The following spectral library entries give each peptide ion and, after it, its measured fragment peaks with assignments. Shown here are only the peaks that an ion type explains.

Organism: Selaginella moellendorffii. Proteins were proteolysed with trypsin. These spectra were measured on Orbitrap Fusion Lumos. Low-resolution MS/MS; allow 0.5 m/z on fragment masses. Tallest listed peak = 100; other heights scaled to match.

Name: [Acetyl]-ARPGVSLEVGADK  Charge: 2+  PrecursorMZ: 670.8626
262.21 ... 7 y2
390.33 ... 17 y4
489.44 ... 37 y5
490.45 ... 10 y5 isotope
523.53 ... 9 b5
536.39 ... 7 y11++
600.52 ... 17 y6-H2O
610.48 ... 7 b6
614.63 ... 6 y12++
618.59 ... 11 y6
662.23 ... 77 precursor-H2O++
695.69 ... 7 a7
723.62 ... 17 b7
724.53 ... 7 b7 isotope
731.54 ... 13 y7
818.71 ... 15 y8
852.67 ... 100 b8
853.67 ... 37 b8 isotope
899.81 ... 8 y9-H2O
951.78 ... 49 b9
952.69 ... 16 b9 isotope
1008.79 ... 22 b10
1009.78 ... 10 b10 isotope
1051.89 ... 7 a11
1071.84 ... 41 y11
1072.95 ... 17 y11 isotope
1079.82 ... 45 b11
1080.81 ... 22 b11 isotope
1194.85 ... 58 b12
1195.87 ... 27 b12 isotope
Match confidence: 99%